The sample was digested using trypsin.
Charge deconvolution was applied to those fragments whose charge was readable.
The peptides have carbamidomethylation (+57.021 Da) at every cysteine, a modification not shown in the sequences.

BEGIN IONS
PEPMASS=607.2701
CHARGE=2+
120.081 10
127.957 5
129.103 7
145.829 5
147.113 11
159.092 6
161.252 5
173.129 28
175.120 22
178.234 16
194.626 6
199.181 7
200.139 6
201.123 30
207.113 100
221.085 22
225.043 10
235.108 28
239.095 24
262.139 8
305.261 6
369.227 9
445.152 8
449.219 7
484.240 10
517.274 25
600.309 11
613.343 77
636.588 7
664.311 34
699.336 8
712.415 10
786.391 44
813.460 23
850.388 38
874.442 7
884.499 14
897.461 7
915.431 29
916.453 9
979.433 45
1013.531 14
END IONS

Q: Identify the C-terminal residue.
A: Arginine (R)

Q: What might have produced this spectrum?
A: {"SFEWM[Oxidation]LNDR": "99%"}

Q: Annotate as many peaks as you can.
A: 175.120 [y1] | 517.274 [y4] | 664.311 [y5] | 850.388 [y6] | 979.433 [y7] | 235.108 [b2] | 600.309 [y5-CH4SO] | 786.391 [y6-CH4SO] | 915.431 [y7-CH4SO] | 207.113 [a2] | 120.081 [imm F] | 159.092 [imm W]

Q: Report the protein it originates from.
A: SFRICE_010614 (SFRICE_010614, A0A2H1V7G7, Spodoptera frugiperda), residues 27 to 35; the same sequence is also encoded elsewhere (other genes: 2).

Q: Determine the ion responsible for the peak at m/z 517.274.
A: m/z: 517.274 | Ion: y4 | Description: the last 4 residues (LNDR), charge 1+